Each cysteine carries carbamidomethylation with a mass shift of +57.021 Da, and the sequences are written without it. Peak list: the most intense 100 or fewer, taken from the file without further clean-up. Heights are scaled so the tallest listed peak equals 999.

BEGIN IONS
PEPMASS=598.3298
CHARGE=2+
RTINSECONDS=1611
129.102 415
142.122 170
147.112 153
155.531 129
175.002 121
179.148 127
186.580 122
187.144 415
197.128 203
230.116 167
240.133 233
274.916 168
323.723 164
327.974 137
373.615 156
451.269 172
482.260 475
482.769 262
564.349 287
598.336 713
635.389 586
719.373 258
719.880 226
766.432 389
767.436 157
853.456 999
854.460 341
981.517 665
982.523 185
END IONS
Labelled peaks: 451.269 [y_3+], 564.349 [y_4+], 635.389 [y_5+], 766.432 [y_6+], 853.456 [y_7+], 981.517 [y_8+], 482.260 [y_8-H2O++], 197.128 [b_2-H2O+], 187.144 [a_2+], 230.116 [internal TQ], 767.436 [y_6+ isotope], 854.460 [y_7+ isotope], 982.523 [y_8+ isotope]
Interpretation: LTQSMAIIRY
How sure: 0.99
Also possible: none
Modified residues: none; Chemical formula: C53H90N14O15S; Bonds covered: 6 of 9; Species: Schistosoma japonicum; Observed mass: 1194.645 Da; Residues the ladder does not order: L1-T2, I8-Y10

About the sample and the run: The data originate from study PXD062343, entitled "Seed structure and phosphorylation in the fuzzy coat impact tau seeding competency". Taxonomy: Homo sapiens. The study asks how tau filament core structure and phosphorylation of the disordered fuzzy coat affect tau seeding in primary neurons and mice. For the proteomics part, tau was phosphorylated in vitro with single kinases (CK1 delta, GSK3 beta, SAPK4) or a combination of all three. Excised gel bands were analysed by LC-MS/MS to map phosphorylation sites against untreated tau, with one run per treatment. In vitro kinase reaction (2.5 h, 30 °C); SDS-PAGE band excised, reduced, alkylated, in-gel trypsin digest; nano C18 LC (30 min gradient) on Orbitrap Exploris 480, DDA with HCD; phosphosite search with Proteome Discoverer. Experimental condition: treatment: GSK3 beta + SAPK4 (MAPK13) + CK1 delta kinases. Enzymatic digestion was performed using trypsin. Run on Orbitrap Exploris 480, fragmented with HCD.